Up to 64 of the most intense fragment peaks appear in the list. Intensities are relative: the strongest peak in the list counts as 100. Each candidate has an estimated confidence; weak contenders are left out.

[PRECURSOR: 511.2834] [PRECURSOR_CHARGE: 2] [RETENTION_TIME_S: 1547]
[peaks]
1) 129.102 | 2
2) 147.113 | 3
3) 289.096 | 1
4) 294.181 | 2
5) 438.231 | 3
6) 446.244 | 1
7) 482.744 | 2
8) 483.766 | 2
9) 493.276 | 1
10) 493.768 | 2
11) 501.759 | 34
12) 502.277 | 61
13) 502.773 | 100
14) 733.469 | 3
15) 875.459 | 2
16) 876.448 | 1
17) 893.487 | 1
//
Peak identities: {"147.113": "y1 +K", "294.181": "y2 +F", "733.469": "y6", "289.096": "b2 +QC[+57.0215]", "875.459": "b7", "438.231": "b7++", "129.102": "y1-H2O", "502.277": "precursor-H2O++", "502.773": "precursor-NH3++"}
Candidate sequences:
* QC[+57.0215]ALRVFK	near certain
Theoretical neutral mass: 1020.5539 Da
Matched intensity: 80%
Bonds covered: 3 of 7
Precursor neutral mass: 1020.552 Da

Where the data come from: Sample conditions: run type: standard. Precursors were fragmented using HCD. Material: synthetic peptides.